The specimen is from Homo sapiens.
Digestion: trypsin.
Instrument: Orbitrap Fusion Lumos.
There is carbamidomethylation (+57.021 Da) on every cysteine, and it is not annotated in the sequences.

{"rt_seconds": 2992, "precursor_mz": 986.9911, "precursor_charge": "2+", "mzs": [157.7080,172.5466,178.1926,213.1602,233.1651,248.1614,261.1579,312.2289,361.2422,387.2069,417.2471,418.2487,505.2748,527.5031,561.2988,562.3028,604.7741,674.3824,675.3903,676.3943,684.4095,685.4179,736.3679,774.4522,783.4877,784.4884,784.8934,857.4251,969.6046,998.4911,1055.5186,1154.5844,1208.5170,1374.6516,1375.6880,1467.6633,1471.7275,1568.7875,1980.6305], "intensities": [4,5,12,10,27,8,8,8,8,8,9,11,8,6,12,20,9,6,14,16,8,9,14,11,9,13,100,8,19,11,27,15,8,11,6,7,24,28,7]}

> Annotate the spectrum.
248.1614: y2 +TK; 361.2422: y3 +L; 998.4911: y9; 1055.5186: y10 +G; 1154.5844: y11 +V; 1374.6516: y13 +GY; 1471.7275: y14 +P; 736.3679: y14²⁺; 1568.7875: y15 +P; 784.8934: y15²⁺; 261.1579: b2 +FI; 387.2069: b4-H2O; 233.1651: a2

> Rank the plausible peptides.
FIGSPPGYVGHEEGGQLTK (99%)

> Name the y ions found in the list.
y2, y3, y9, y10, y11, y13, y14 and y15.

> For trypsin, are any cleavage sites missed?
No site was missed.

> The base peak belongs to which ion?
m/z 784.8934 is labelled y15²⁺, which refers to the last 15 residues (PPGYVGHEEGGQLTK), charge 2+.

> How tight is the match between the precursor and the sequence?
From the calculated m/z, 986.9918, an error of -0.7 ppm follows.